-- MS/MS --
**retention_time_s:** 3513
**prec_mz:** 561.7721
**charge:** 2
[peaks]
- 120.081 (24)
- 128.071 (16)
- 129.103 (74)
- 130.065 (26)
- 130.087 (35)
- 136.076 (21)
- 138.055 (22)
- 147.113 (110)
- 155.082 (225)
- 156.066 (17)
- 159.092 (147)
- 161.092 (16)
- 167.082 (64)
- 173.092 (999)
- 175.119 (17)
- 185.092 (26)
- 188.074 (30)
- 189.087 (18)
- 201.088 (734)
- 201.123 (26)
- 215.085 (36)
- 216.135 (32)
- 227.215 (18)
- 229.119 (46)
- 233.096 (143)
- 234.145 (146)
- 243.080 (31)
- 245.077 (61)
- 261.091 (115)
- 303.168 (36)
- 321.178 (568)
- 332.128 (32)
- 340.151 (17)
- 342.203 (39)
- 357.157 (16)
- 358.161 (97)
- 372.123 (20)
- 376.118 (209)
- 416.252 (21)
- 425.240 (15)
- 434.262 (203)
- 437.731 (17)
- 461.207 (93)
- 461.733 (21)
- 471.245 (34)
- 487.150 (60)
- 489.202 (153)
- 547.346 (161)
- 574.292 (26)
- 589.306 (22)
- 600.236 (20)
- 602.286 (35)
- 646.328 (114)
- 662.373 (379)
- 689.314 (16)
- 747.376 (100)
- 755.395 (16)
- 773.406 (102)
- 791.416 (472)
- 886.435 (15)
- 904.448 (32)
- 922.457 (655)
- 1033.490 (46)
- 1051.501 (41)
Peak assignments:
ion	m/z
y(1)-H2O	129.103
y(1)-NH3	130.087
y(1)	147.113
a(2)	173.092
b(2)	201.088
int IS	201.123
y(2)-H2O	216.135
int DL	229.119
int EM-CO	233.096
y(2)	234.145
int EM-H2O	243.080
int ED	245.077
int EM	261.091
y(3)-H2O	303.168
y(3)	321.178
b(3)	332.128
int EDL-H2O	340.151
int DLI	342.203
int EDL	358.161
int MED	376.118
y(4)-H2O	416.252
y(4)	434.262
y(8)++	461.733
int EDLI	471.245
int MEDL	489.202
y(5)	547.346
y(6)	662.373
y(7)-H2O	773.406
y(7)	791.416
y(8)-H2O	904.448
y(8)	922.457
y(9)-H2O	1033.490
y(9)	1051.501
Sequence: AEMEDLISSK
ID confidence: very high, 99%
Calculated mass: 1121.5274 Da
Matched intensity: 82%
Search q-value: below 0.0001
Neutral mass: 1121.530 Da
Residues whose order the peaks leave open: none

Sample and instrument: Source organism: Danio rerio. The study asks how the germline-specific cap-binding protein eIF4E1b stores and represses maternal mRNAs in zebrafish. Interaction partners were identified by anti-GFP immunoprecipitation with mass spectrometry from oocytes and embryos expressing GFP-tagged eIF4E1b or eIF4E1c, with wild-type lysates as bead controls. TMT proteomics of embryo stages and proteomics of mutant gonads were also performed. Proteins were digested with trypsin. Fragmentation method: HCD.